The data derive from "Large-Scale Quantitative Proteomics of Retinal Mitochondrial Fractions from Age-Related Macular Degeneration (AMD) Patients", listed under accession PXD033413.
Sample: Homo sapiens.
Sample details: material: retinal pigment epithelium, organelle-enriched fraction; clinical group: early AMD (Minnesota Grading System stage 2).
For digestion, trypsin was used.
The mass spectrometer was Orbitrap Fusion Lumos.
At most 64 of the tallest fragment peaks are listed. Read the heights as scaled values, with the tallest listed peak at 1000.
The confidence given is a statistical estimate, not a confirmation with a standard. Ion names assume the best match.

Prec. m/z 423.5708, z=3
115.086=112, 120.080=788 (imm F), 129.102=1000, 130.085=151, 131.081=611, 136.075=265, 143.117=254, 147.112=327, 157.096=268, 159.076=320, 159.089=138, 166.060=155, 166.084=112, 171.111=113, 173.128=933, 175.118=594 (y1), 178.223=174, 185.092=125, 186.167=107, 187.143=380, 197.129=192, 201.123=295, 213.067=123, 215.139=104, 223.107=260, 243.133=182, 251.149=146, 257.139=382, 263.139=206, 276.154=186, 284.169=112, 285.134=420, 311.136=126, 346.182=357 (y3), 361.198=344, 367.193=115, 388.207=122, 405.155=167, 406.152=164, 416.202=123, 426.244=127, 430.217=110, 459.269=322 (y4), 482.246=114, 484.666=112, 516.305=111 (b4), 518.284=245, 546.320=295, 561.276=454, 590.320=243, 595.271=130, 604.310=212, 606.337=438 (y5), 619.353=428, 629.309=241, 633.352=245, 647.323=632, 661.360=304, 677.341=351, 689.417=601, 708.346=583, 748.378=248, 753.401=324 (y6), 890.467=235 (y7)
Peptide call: KLHHFFIGNR, probability 99%
Chemical formula: C60H89N19O12
Calculated mass: 1267.6938 Da
Precursor mass error: -2.5 ppm
Intensity explained: 17%
Bond coverage: 6 of 9
Taxon: Homo sapiens